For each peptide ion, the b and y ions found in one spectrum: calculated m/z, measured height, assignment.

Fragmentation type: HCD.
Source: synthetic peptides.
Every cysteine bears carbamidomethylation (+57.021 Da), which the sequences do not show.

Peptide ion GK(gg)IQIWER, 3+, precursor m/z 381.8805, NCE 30
[175.119:0.380] "y1"
[245.624:0.040] "y3++"
[300.167:0.360] "b2"
[304.162:0.240] "y2"
[413.251:0.180] "b3"
[490.241:1.000] "y3"
[541.309:0.110] "b4"
[603.325:0.600] "y4"
[654.393:0.020] "b5"
[731.383:0.140] "y5"
[844.468:0.060] "y6"

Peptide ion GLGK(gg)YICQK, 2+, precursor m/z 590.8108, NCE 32
[147.113:0.370] "y1"
[171.113:0.200] "b2"
[228.134:0.070] "b3"
[275.171:0.120] "y2"
[435.202:0.940] "y3"
[470.272:0.140] "b4"
[477.247:0.250] "y6++"
[505.758:0.200] "y7++"
[548.286:0.440] "y4"
[562.300:0.190] "y8++"
[633.336:0.060] "b5"
[711.349:1.000] "y5"
[746.420:0.100] "b6"
[953.487:0.110] "y6"
[1010.509:0.500] "y7"

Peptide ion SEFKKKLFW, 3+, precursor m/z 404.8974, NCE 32
[205.097:1.000] "y1"
[217.082:0.670] "b2"
[352.166:0.350] "y2"
[364.150:0.050] "b3"
[374.721:0.030] "b6++"
[425.271:0.170] "y6++"
[431.263:0.110] "b7++"
[498.805:0.450] "y7++"
[504.797:0.130] "b8++"
[563.326:0.070] "y8++"
[593.345:0.210] "y4"
[620.340:0.070] "b5"
[721.440:0.420] "y5"
[748.435:0.030] "b6"
[849.535:0.140] "y6"
[861.519:0.050] "b7"